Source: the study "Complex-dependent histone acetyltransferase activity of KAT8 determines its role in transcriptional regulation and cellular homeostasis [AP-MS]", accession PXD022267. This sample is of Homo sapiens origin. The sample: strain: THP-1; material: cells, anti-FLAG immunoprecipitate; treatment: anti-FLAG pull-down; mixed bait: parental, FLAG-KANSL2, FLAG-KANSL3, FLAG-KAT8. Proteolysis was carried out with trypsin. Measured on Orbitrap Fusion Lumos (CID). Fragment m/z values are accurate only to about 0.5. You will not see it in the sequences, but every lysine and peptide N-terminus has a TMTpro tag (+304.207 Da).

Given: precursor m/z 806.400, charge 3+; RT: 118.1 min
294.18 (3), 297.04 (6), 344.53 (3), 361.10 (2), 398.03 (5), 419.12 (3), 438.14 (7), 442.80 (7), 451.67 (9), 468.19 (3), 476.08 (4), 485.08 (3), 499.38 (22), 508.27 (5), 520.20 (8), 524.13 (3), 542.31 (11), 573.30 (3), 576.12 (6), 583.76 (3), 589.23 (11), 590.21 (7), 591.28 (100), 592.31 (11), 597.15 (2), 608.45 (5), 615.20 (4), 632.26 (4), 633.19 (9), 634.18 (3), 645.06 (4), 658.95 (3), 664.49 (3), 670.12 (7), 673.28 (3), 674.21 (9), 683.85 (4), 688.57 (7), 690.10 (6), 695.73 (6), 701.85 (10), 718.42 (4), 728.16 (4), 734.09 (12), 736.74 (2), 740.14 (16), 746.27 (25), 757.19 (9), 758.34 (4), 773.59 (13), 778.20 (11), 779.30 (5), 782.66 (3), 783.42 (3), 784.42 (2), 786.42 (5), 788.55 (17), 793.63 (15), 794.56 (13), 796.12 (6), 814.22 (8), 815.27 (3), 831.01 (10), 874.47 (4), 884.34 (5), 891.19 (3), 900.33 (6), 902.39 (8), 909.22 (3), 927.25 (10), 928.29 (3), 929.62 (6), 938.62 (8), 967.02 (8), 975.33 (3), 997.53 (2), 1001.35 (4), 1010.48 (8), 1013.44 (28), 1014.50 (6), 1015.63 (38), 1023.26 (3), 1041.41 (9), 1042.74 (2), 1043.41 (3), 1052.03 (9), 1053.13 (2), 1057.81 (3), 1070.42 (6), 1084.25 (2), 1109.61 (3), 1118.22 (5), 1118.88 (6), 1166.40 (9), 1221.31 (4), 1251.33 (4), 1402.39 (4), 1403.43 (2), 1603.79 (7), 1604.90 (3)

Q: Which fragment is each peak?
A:
- y2 +DY, 297.04
- y3 +T, 398.03
- y4 +S, 485.08
- y5 +G, 542.31
- y6 +Q, 670.12
- y7 +S, 757.19
- y8 +G, 814.22
- y9 +I, 927.25
- y10 +N, 1041.41
- y13 +C(triox)PL, 1402.39
- b1 +N, 419.12
- b2 +T, 520.20
- b3 +A, 591.28
- b6 +PLT, 902.39
- b6²⁺, 451.67
- b7 +L, 1015.63
- b8 +C(triox), 1166.40
- b11²⁺ +PLN, 746.27
- b12 +I, 1603.79
- b13²⁺ +G, 831.01
- y5-H2O, 524.13
- y7-NH3, 740.14
- b3-H2O, 573.30
- b7-H2O, 997.53
- b12-H2O²⁺, 793.63
- b18-H2O²⁺, 1052.03
- b3 13C, 592.31
- y7 13C, 758.34
- y8 13C, 815.27
- y9 13C, 928.29
- y13 13C, 1403.43
- b12 13C, 1604.90

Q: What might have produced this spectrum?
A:
* NTAPLTLC(triox)PLNIGSQGSTDY [90%]

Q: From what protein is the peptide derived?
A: E3 ubiquitin-protein ligase TRIM21 (TRIM21, P19474), residues 456 to 475.